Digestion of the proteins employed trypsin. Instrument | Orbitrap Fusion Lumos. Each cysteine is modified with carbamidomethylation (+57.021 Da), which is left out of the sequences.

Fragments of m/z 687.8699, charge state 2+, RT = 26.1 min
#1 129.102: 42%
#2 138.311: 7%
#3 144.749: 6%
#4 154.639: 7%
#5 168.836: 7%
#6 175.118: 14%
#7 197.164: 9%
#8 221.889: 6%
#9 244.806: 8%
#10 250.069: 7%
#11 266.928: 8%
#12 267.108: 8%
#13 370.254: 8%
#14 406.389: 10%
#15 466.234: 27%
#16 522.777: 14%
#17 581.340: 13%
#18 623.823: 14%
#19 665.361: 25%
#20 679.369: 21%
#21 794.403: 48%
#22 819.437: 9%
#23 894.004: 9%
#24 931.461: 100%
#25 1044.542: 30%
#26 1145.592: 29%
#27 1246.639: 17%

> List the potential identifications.
KTTIHEFEITR, firm

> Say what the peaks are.
y1 (175.118), int HE (267.108), y7^2 (466.234), y8^2 (522.777), b5 (581.340), y10^2 (623.823), y5 (665.361), y6 (794.403), y7 (931.461), y8 (1044.542), y9 (1145.592), y10 (1246.639)

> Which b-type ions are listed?
b5.